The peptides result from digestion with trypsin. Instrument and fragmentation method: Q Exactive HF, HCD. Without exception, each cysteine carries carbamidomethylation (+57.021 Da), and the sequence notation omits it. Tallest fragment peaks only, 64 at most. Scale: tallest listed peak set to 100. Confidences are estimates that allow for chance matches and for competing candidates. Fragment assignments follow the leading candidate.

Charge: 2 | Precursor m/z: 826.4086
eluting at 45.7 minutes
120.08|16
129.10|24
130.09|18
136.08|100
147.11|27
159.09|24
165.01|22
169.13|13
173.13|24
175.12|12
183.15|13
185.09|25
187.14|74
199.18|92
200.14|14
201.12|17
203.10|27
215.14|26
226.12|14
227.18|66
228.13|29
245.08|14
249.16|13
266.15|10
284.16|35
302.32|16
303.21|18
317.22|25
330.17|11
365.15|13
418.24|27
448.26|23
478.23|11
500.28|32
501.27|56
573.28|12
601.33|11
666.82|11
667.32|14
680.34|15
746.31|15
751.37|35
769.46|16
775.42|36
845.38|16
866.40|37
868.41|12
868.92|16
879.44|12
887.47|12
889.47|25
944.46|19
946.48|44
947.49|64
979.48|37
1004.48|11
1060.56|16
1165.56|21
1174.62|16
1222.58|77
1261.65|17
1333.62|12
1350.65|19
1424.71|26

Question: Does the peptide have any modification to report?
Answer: None.

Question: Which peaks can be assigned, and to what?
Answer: {"y1 +K": 147.11, "y2 +R": 303.21, "y3 +D": 418.24, "y6 +AFD": 751.37, "y7 +D": 866.40, "y8 +L": 979.48, "y9 +W": 1165.56, "y10 +G": 1222.58, "b2 +TT": 203.10, "y1-H2O": 129.10, "y1-NH3": 130.09, "y11-NH3": 1333.62, "y11-H2O++": 666.82, "y11-NH3++": 667.32, "b2-H2O": 185.09, "b3-H2O": 284.16, "imm F": 120.08, "imm W": 159.09}

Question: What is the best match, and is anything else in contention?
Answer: TTVQGWLDAFDDRK (secure)
Likely co-fragmented peptide: IIYSNIGNPMVMGLK (2+), giving b2 227.18, y3 317.22, y4 448.26, y7 775.42, y9 946.48